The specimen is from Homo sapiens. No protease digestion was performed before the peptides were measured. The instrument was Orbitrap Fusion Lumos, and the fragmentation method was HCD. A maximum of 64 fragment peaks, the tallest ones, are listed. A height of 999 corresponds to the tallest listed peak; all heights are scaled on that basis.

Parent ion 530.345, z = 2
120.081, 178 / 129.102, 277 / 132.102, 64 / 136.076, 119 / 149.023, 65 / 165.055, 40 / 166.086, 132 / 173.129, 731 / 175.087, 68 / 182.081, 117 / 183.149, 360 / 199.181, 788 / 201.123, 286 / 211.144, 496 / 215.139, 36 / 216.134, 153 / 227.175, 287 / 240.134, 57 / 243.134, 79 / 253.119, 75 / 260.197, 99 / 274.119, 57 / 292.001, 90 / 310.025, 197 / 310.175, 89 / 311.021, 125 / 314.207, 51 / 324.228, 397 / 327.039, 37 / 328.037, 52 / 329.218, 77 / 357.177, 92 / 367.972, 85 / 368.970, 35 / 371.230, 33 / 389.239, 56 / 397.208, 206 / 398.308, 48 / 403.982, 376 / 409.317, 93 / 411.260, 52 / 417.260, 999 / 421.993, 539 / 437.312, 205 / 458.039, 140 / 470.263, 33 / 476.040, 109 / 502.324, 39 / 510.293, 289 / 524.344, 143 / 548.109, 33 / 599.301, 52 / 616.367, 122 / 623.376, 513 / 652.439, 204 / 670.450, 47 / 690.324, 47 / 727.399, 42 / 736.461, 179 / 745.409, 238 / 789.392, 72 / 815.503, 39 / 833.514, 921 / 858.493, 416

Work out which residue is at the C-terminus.
The residue is tyrosine (Y).

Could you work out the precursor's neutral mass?
1058.675 Da, where the mass equals 2 times (m/z − 1.00728).

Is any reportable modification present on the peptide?
No reportable modification.

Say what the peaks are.
Y immonium 136.076, int. IS-CO 173.129, y1 182.081, int. LP-CO 183.149, a2 199.181, int. IS 201.123, int. LP 211.144, int. SK 216.134, b2 227.175, y2 310.175, int. IIS 314.207, b3 324.228, int. ISK 329.218, y3 397.208, a4 409.317, y7 2+ 417.260, b4 437.312, y4 510.293, int. PLIIS 524.344, y5 623.376, int. PLIISK 652.439, y6 736.461, y7-H2O 815.503, y7 833.514

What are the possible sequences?
- ILPLIISKY [99%]